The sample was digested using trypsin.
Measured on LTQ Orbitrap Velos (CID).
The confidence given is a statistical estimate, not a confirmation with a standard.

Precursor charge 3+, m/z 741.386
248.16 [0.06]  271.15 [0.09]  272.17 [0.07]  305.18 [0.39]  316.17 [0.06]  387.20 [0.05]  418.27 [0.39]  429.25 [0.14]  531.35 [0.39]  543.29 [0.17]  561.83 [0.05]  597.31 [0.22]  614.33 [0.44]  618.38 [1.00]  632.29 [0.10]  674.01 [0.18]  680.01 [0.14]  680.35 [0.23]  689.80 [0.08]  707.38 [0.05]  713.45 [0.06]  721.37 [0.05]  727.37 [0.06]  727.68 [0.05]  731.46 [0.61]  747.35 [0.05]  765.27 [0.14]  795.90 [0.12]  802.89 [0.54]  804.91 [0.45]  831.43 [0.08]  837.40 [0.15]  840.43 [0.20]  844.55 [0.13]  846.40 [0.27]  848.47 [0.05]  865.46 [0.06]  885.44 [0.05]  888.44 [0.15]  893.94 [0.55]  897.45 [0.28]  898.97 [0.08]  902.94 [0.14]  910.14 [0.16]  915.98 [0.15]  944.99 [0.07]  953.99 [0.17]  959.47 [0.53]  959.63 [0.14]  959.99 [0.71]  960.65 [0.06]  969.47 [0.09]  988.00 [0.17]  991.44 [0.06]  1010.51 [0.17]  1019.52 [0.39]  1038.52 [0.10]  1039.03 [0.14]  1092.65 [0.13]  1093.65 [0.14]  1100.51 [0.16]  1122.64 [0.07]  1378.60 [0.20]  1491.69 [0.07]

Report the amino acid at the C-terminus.
Residue: lysine (K).

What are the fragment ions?
y2 +TK	248.16
y3 +G	305.18
y4 +I	418.27
y5 +L	531.35
y6 +S	618.38
y7 +I	731.46
y8 +I	844.55
y10 +YD	1122.64
y10++	561.83
y14++	804.91
y16++ +NA	897.45
y17++ +L	953.99
y18++ +M	1019.52
y18+++	680.01
b3 +AIM	316.17
b4 +L	429.25
b5 +N	543.29
b6 +A	614.33
b8 +PE	840.43
b9 +E	969.47
b10 +M	1100.51
b12 +YD	1378.60
b13 +I	1491.69
y7-H2O	713.45
y14-H2O++	795.90
y15-H2O++	831.43
y16-H2O++	888.44
y17-H2O++	944.99
y18-H2O++	1010.51
b6-NH3	597.31
int. PEEMYD	765.27
y18+++ 13C	680.35

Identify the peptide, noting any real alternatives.
1. AIMLNAPEEMYDIISLIGTK: 0.99